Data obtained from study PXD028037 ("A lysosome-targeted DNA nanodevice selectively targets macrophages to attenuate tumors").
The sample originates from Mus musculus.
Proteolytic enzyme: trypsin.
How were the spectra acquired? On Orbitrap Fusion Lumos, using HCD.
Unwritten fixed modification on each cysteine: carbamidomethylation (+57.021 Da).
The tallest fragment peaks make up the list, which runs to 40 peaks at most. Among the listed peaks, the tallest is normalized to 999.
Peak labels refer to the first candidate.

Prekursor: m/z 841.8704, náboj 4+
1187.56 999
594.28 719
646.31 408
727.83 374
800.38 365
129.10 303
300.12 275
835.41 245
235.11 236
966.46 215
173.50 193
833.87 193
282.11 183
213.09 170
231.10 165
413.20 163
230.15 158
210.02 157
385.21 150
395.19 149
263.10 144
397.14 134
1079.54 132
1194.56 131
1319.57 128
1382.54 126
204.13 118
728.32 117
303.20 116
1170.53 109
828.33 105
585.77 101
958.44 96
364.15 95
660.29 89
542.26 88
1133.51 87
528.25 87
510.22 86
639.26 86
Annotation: {"internal DP": 213.09, "internal TK": 230.15, "a(2)": 235.11, "b(2)": 263.10, "internal PDS-H2O": 282.11, "internal PDS": 300.12, "b(3)": 364.15, "internal SIPS": 385.21, "internal PDSI": 413.20, "internal PSTQQ": 542.26, "y(11)-NH3 2+": 585.77, "y(11) 2+": 594.28, "y(6)": 646.31, "b(12) 2+": 660.29, "y(15) 2+": 800.38, "b(10)": 1133.51, "y(11)-NH3": 1170.53, "y(11)": 1187.56, "b(12)": 1319.57}
Match: DFTKPQQCGAGEMAEDPDSIPSTQQPHAAHN
Estimated confidence: 0.60
Competing matches: other 0.40
Precursor neutral mass: 3363.452 Da